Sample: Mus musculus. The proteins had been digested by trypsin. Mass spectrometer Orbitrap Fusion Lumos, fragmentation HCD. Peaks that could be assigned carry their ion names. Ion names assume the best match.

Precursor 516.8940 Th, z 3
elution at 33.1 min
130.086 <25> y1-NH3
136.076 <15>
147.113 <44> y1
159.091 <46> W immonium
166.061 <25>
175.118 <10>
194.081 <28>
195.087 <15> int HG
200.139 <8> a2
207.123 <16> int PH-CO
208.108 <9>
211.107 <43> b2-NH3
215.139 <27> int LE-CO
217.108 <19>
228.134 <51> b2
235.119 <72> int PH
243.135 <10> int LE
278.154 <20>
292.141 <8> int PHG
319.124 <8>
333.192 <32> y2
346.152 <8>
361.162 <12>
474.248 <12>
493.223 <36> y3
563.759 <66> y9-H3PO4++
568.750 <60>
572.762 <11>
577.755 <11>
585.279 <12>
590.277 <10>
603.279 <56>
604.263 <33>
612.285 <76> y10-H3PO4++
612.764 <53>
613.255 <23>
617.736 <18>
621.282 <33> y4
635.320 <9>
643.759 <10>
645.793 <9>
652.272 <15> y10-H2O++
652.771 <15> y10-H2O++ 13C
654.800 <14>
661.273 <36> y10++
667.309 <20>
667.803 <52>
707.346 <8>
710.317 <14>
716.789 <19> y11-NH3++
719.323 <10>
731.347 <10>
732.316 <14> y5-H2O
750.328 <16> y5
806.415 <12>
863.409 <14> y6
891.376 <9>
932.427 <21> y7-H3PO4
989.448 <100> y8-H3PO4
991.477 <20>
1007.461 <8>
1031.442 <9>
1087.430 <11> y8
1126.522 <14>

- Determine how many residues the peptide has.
  12 amino acid residues.

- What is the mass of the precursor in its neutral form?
  1547.660 Da, from (m/z − 1.00728) × 3.

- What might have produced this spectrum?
  * VQPHGS(ph)LEQC(cam)WK	high